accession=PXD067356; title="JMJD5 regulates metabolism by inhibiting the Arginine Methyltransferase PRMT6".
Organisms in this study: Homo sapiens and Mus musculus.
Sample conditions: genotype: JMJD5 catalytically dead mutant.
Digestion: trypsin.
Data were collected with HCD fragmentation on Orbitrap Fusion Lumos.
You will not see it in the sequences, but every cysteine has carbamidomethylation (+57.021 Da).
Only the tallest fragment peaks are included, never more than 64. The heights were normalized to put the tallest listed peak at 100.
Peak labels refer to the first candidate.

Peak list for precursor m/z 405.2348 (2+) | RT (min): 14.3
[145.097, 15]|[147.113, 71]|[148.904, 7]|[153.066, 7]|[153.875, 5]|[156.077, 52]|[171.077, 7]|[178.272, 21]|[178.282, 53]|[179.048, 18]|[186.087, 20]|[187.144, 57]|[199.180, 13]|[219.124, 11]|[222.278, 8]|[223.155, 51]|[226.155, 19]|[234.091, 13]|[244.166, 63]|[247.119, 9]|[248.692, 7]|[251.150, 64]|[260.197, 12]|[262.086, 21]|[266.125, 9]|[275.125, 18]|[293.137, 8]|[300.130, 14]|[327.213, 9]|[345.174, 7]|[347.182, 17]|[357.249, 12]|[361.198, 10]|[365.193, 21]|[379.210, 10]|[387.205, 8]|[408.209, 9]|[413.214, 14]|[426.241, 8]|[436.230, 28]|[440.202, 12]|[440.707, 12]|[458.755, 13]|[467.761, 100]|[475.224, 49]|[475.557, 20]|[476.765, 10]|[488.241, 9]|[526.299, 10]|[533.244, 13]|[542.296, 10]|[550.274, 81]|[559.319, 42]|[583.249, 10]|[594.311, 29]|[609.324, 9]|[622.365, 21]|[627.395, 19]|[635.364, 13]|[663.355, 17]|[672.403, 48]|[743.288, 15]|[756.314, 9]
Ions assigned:
y1	147.113
y2	260.197
b2	266.125
b3-H2O	361.198
b3	379.210
internal QIGN	413.214
b4	436.230
b5-NH3	533.244
b5	550.274
a6	635.364
b6	663.355
y6	672.403
Candidates, best first:
* HQIGNLK, high, 95%
Modifications: none | Elemental formula: C35H60N12O10 | Calculated monoisotopic mass: 808.4555 Da | Mass error: -0.6 ppm | Cleavages seen: 6 of 6 | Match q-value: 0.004 | Source protein: tRNA (cytosine(34)-C(5))-methyltransferase, mitochondrial (NSUN3, Q9H649) | Residues: 105-111 | Taxon: Homo sapiens | Measured neutral mass: 808.455 Da | Residues the ladder does not order: none